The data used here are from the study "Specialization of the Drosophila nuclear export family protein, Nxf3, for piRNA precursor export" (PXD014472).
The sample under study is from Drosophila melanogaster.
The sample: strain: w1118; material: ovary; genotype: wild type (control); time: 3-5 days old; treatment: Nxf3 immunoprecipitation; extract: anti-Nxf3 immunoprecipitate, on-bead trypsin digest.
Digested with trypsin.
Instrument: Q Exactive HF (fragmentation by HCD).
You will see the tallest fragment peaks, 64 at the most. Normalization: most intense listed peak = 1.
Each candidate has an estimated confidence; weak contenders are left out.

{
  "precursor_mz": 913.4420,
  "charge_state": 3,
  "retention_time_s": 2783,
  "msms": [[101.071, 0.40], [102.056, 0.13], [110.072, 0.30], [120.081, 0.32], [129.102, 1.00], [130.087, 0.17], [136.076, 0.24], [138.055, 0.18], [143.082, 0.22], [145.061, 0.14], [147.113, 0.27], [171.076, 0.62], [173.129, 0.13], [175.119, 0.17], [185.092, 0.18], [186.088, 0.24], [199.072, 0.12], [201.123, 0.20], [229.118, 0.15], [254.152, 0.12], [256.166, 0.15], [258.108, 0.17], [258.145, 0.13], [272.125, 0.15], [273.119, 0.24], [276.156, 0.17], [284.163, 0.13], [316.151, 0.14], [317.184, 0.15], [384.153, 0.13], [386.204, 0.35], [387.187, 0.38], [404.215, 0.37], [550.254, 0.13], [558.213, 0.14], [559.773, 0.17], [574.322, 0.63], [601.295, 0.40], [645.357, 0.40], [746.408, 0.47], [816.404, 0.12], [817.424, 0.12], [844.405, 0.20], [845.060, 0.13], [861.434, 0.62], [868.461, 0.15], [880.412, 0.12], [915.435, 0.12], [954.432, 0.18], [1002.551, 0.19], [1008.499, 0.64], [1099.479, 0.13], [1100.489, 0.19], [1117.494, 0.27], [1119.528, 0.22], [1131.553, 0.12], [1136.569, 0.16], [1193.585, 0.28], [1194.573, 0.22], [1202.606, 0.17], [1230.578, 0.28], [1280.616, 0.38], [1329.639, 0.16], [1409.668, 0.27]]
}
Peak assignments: 101.071 [Imm-Q], 102.056 [Imm-E], 120.081 [Imm-F], 129.102 [y1-H2O], 130.087 [y1-NH3], 145.061 [internal SG], 147.113 [y1], 173.129 [internal SL-CO], 186.088 [internal GQ], 201.123 [internal SL], 229.118 [internal VE], 258.108 [internal QE], 258.145 [y2-H2O], 273.119 [internal SGQ], 276.156 [y2], 316.151 [internal DSL], 386.204 [y3-H2O], 387.187 [y3-NH3], 404.215 [y3], 550.254 [b10-H2O(2+)], 559.773 [y10-H2O(2+)], 574.322 [y5], 645.357 [y6], 746.408 [y7], 816.404 [a7], 844.405 [b7], 861.434 [y8], 915.435 [b8], 1008.499 [y9], 1099.479 [b10-H2O], 1100.489 [b10-NH3], 1117.494 [b10], 1119.528 [y10-NH3], 1136.569 [y10], 1193.585 [y11], 1230.578 [b11], 1280.616 [y12], 1329.639 [b12], 1409.668 [y13]
Plausible peptides:
  IKDMNNQADSLVESGQFDTAGIQEK (confidence 0.99)
Elemental formula: C114H184N32O44S; Bonds covered: 16 of 24; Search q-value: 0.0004; Source protein: Spectrin alpha chain (alpha-Spec, P13395); Species: Drosophila melanogaster; Neutral mass: 2737.304 Da; Residues the ladder does not order: I1-Q7, D9-S10, G21-I22